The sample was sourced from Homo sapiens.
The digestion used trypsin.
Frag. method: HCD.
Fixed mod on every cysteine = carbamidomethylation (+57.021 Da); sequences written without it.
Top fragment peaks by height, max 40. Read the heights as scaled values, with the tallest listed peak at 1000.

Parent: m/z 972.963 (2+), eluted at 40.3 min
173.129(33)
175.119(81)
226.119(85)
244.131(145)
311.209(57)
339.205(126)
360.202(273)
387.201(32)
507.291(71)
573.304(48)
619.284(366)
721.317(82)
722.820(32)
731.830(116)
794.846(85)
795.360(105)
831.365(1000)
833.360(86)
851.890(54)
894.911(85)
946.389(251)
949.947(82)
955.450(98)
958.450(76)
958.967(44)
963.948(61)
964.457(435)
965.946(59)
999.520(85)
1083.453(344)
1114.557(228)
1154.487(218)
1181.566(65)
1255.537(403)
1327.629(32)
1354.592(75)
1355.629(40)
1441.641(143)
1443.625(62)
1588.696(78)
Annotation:
y1 +R	175.119
y3 +NA	360.202
y6 +SGD	619.284
y8 +PD	831.365
y9 +D	946.389
y10 +H	1083.453
y11 +A	1154.487
y12 +T	1255.537
y13 +V	1354.592
y14 +S	1441.641
y14++	721.317
y15 +F	1588.696
y15++	794.846
y17++ +SI	894.911
b3 +GVS	244.131
b10	999.520
b11 +D	1114.557
b3-H2O	226.119
b4-H2O	339.205
b6-H2O	573.304
prec-H2O++	963.948
prec-NH3++	964.457
Sequence: GVSIFSVTAHDPDSGDNAR
Assignment confidence: confident, 99%
PTMs: none
Molecular formula: C81H125N25O31
Calculated monoisotopic mass: 1943.8973 Da
Protein: Protocadherin gamma-A5 (PCDHGA5, Q9Y5G8)
Position in protein: 468-486
Species: Homo sapiens